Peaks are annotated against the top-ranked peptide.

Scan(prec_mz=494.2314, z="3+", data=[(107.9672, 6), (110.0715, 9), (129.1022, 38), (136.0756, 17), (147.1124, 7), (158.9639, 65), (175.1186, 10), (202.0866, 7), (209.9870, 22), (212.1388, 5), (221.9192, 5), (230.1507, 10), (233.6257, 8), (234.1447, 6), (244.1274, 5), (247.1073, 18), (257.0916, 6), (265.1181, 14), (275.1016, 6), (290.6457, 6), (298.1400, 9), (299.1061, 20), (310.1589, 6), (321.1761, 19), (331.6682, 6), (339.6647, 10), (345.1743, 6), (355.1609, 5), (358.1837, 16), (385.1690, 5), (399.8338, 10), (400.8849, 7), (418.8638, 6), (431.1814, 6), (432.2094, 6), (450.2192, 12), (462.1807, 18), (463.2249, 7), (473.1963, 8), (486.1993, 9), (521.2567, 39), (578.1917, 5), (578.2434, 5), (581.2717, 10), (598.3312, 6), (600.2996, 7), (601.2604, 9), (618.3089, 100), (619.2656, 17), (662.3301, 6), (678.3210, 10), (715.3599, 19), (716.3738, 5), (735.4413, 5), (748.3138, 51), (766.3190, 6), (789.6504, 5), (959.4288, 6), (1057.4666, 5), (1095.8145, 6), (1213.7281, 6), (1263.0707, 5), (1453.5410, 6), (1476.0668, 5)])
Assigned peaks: y6 = 618.31 | b6-H2O = 748.31 | y5 = 521.26 | y1-H2O = 129.10 | y7 = 715.36 | y3 = 321.18 | b5-H2O = 619.27 | imm Y = 136.08 | y7++ = 358.18 | a2 = 265.12 | y4 = 450.22 | int. TK = 230.15 | int. PAE = 298.14 | y1 = 147.11 | y6-H2O = 600.30 | int. TKD = 345.17 | y2 = 234.14 | y9 = 959.43 | b6 = 766.32 | y4-H2O = 432.21 | b2-H2O = 275.10 | int. KD = 244.13 | int. TK-H2O = 212.14 | int. PAES = 385.17
Leading candidate: EYTKDEPPAESSK, 99%
Mods: none
Formula: C63H97N15O26
Monoisotopic mass: 1479.6729 Da
Error: -0.4 ppm
Cleavages seen: 8 of 12
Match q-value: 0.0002
Protein: Sulfurtransferase (NVIE_000340, A0A060HM05)
Neutral mass: 1479.672 Da

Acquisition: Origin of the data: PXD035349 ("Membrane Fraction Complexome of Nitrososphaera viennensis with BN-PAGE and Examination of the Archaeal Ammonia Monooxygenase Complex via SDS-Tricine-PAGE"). Sample: Nitrososphaera viennensis EN76. The sample: strain: EN76; material: membrane fraction; medium: freshwater medium with ammonium chloride and pyruvate; setting: continuous bioreactor culture; extract: n-dodecyl-beta-D-maltoside solubilised membrane proteins, gel bands. Digestion was done with trypsin. Data were collected on Q Exactive HF. Fragment m/z values are singly charged equivalents where a charge could be assigned, and as recorded otherwise.